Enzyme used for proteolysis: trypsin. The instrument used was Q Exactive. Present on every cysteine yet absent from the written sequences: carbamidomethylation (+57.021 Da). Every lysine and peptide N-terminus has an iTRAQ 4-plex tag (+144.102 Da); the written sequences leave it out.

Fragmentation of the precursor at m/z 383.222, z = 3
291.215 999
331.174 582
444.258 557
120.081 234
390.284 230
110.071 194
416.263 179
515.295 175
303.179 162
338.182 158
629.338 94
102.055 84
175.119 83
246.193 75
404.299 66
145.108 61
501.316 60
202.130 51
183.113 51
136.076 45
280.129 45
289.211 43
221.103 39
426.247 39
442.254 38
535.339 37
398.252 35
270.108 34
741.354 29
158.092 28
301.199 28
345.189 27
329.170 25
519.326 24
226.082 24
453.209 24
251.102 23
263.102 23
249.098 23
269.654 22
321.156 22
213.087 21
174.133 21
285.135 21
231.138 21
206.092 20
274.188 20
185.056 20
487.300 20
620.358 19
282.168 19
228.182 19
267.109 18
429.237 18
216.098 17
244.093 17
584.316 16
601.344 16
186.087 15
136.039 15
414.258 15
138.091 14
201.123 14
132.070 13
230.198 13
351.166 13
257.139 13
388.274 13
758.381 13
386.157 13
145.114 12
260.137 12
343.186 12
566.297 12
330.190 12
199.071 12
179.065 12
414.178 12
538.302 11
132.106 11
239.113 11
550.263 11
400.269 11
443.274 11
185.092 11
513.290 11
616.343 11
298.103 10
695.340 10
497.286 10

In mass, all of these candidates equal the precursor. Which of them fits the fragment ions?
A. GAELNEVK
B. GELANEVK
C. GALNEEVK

B
In terms of matched b and y ions, the counts are 7 for A, 9 for B and 6 for C.

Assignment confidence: 99%
What each peak is:
291.215 → y1
331.174 → b2
444.258 → b3
390.284 → y2
416.263 → a3
515.295 → b4
303.179 → a2
629.338 → b5
102.055 → imm. E
145.108 → cleaved tag
501.316 → y3-H2O
202.130 → b1
426.247 → b3-H2O
741.354 → b6-NH3
158.092 → int. AN-CO
519.326 → y3
226.082 → int. NE-H2O
274.188 → y1-NH3
487.300 → a4
216.098 → int. NE-CO
244.093 → int. NE
601.344 → a5
186.087 → int. AN
758.381 → b6
616.343 → y4-NH3
497.286 → b4-H2O